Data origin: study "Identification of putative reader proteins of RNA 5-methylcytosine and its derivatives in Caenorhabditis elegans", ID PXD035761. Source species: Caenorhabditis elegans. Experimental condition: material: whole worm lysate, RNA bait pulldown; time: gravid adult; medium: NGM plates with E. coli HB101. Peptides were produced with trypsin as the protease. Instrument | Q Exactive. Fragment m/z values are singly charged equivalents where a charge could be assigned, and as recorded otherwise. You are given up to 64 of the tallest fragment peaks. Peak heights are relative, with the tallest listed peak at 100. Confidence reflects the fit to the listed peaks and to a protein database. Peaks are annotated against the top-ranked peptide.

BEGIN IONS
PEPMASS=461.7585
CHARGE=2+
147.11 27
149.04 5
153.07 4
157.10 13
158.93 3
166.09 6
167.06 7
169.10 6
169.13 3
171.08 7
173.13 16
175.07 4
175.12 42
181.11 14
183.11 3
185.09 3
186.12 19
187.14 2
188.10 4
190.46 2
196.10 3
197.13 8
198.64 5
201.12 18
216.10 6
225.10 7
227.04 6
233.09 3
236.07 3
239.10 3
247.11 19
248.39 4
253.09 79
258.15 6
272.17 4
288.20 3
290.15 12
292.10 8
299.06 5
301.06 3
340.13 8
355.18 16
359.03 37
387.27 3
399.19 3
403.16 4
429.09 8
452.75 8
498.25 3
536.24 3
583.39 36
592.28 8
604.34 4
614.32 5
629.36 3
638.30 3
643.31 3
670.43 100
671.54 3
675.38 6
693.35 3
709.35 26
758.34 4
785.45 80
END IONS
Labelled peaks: 670.43 is y(6), 785.45 is y(7), 253.09 is b(2), 175.12 is y(1), 583.39 is y(5), 157.10 is internal-SP-CO, 452.75 is p-H2O(2+), 340.13 is b(3), 197.13 is internal-PV, 225.10 is a(2), 288.20 is y(2), 169.13 is internal-PV-CO, 387.27 is y(3), 536.24 is b(5), 185.09 is internal-SP
Peptide: HDSPVVLR, almost certain
Mods: none; Calculated monoisotopic mass: 921.5032 Da; Bond coverage: 6 of 7; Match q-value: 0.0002; Precursor neutral mass: 921.502 Da